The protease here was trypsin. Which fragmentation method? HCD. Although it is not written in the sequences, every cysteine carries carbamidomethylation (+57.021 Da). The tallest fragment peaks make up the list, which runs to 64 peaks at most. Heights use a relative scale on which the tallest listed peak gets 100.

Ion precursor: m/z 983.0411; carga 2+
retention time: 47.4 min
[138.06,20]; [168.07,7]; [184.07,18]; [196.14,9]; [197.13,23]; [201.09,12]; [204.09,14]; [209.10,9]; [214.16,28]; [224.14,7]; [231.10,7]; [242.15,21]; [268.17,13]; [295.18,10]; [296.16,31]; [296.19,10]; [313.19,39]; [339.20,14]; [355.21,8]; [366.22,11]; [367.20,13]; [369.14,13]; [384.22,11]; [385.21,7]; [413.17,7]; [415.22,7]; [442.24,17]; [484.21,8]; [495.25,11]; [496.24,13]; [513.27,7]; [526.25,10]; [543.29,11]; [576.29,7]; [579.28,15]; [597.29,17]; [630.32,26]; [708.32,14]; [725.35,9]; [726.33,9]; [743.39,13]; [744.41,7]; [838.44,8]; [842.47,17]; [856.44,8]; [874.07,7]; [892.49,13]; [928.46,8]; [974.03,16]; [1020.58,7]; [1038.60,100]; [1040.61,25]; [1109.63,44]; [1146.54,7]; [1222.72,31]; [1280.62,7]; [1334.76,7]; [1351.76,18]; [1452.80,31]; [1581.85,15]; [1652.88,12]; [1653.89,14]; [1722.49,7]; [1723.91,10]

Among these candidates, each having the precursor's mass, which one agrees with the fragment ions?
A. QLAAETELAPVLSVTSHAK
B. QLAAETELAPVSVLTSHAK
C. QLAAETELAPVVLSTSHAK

Candidate C. Tally of matched b and y ions: 17 for A, 17 for B and 19 for C.

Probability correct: 0.99
Fragment matches:
ion	m/z
int(PV)	197.13
int(AE)	201.09
int(HA)	209.10
a2	214.16
b2-H2O	224.14
int(ET)	231.10
b2	242.15
int(APV)	268.17
b3-H2O	295.18
b3-NH3	296.16
b3	313.19
y3	355.21
b4-H2O	366.22
b4-NH3	367.20
b4	384.22
int(LAAE)	385.21
int(TELA)	415.22
y4	442.24
b5-H2O	495.25
b5-NH3	496.24
b5	513.27
y5-NH3	526.25
y5	543.29
b6-NH3	597.29
y6	630.32
b7-H2O	725.35
b7-NH3	726.33
y7	743.39
b8-H2O	838.44
y8	842.47
b8	856.44
p-H2O++	974.03
y10-H2O	1020.58
y10	1038.60
y11	1109.63
y12	1222.72
y13	1351.76
y14	1452.80
y15	1581.85
y16	1652.88
y16 13C	1653.89
y17	1723.91